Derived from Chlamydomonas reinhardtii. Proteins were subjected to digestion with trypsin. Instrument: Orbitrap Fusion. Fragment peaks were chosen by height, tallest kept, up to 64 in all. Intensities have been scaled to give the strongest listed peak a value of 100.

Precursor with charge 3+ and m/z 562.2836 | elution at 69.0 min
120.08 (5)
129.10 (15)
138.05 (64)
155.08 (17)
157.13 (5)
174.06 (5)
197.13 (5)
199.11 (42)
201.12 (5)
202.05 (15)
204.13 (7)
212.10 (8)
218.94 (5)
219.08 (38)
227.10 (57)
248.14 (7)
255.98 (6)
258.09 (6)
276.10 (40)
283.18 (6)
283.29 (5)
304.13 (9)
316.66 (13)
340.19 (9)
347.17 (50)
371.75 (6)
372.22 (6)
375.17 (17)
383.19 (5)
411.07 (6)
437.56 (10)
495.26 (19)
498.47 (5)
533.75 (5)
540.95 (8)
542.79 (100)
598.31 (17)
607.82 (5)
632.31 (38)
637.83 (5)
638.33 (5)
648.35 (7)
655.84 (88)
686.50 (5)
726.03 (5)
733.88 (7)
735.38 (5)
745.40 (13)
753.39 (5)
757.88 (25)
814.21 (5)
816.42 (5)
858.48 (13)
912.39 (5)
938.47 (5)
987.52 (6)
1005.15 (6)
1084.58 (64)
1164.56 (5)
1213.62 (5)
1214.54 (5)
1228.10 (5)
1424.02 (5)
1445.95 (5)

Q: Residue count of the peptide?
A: 15 residues.

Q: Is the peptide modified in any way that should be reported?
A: Yes, report oxidation on M2.

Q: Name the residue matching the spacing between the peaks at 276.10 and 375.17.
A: Gap of 99.07 observed, consistent with residue mass 99.07 for valine (V).

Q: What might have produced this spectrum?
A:
- AM[Oxidation]GVPEPELIHYNAK [99%]

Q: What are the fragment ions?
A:
| m/z | ion |
|---|---|
| 542.79 | y9 2+ |
| 655.84 | y11 2+ |
| 1084.58 | y9 |
| 227.10 | internal PE |
| 347.17 | a4 |
| 199.11 | internal PE-CO |
| 276.10 | b3 |
| 632.31 | y5 |
| 219.08 | b2 |
| 495.26 | y4 |
| 155.08 | b2-CH4SO |
| 598.31 | y10-H2O 2+ |
| 375.17 | b4 |
| 129.10 | y1-H2O |
| 745.40 | y6 |
| 858.48 | y7 |
| 316.66 | y5 2+ |
| 340.19 | internal PEL |
| 304.13 | internal M[Oxidation]GV |
| 540.95 | precursor-CH4SO 3+ |
| 212.10 | b3-CH4SO |
| 733.88 | y13 2+ |
| 987.52 | y8 |
| 258.09 | b3-H2O |
| 1213.62 | y10 |
| 753.39 | internal PELIHY |
| 383.19 | internal GVPE |
| 201.12 | y2-NH3 |
| 197.13 | internal VP |

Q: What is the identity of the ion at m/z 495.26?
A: It is y4 at m/z 495.26: the last 4 residues (YNAK), charge 1+.